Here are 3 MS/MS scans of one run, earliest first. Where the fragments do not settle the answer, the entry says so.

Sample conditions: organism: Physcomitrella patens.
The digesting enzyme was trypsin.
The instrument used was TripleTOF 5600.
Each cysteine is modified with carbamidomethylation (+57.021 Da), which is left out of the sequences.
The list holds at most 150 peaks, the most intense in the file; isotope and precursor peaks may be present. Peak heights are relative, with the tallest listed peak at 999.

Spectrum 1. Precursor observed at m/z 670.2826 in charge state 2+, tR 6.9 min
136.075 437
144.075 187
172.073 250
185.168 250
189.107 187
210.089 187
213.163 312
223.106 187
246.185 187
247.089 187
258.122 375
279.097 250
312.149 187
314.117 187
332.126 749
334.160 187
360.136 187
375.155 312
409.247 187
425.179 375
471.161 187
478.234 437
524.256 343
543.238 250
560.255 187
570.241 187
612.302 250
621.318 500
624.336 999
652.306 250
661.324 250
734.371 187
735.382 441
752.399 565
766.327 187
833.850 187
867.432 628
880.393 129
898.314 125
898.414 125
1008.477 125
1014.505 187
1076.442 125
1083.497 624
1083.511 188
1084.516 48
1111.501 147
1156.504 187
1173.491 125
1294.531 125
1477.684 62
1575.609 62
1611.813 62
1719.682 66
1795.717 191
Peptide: AS[Phospho]SFDQGSSFVK
Estimated probability: 0.45
Competing matches: ASS[Phospho]FDQGSSFVK 0.45
Positional isomers that this scan does not fully resolve.
Fragment assignments (first sequence): 246.185 y2 | 624.336 y6 | 735.382 y7-NH3 | 752.399 y7 | 867.432 y8 | 1014.505 y9 | 1083.511 y10-H2O | 1084.516 y10-H2O 13C

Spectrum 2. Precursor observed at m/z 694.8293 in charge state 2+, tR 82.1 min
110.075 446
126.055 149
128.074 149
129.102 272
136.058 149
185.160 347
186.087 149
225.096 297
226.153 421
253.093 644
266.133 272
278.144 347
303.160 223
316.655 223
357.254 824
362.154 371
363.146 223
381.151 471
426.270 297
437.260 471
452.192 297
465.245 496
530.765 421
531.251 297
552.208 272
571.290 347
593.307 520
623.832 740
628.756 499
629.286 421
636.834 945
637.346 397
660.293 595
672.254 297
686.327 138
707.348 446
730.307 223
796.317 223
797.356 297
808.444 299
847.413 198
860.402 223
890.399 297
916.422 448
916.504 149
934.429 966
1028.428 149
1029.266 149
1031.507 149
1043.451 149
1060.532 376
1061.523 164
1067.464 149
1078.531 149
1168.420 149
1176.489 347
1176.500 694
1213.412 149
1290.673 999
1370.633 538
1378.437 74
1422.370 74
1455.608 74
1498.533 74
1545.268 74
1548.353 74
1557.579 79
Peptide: VIDHQNGTS[Phospho]PKL
Estimated probability: 0.90
Competing matches: VIDHQNGT[Phospho]SPKL 0.10
Positional isomers that this scan does not fully resolve.
Precursor mass error: -4.1 ppm; Explained intensity: 28%; Order not fixed by the main ion series: V1-I2, G7-S9, P10-K11
Fragment assignments (first sequence): 357.254 y3 | 381.151 int DHQ | 426.270 y4-H3PO4 | 465.245 b4 | 531.251 y9^2 | 593.307 b5 | 629.286 b11^2 | 686.327 p-NH3^2 | 707.348 b6 | 847.413 b8-H2O | 934.429 b9-H3PO4 | 1031.507 b10-H3PO4 | 1043.451 y9-H2O | 1078.531 y10-H3PO4 | 1176.500 y10

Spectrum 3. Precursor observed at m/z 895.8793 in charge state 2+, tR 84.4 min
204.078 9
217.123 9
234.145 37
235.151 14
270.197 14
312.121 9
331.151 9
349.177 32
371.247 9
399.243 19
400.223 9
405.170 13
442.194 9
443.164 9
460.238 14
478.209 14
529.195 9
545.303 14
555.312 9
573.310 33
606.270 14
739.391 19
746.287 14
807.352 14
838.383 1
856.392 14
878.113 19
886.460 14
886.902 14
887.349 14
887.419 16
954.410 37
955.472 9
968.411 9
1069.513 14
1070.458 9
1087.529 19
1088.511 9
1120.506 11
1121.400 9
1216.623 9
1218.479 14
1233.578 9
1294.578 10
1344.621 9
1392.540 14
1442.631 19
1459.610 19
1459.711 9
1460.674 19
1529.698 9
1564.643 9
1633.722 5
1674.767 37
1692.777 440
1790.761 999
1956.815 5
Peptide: RLESSPS[Phospho]FSNQEDSK
Estimated probability: 0.85
Competing matches: n/a
Precursor mass error: -4.4 ppm; Explained intensity: 62%; Order not fixed by the main ion series: R1-L2, S9-N10, S14-K15
Fragment assignments: 217.123 y2-NH3 | 234.145 y2 | 270.197 b2 | 349.177 y3 | 371.247 a3 | 399.243 b3 | 478.209 y4 | 573.310 b5 | 606.270 y5 | 739.391 b7-H3PO4 | 807.352 y7 | 886.460 b8-H3PO4 | 954.410 y8 | 1087.529 b10-H3PO4 | 1120.506 y10-H3PO4 | 1121.400 y9 | 1218.479 y10 | 1294.578 y12-H3PO4 | 1344.621 b12-H3PO4 | 1392.540 y12 | 1442.631 b12 | 1790.761 p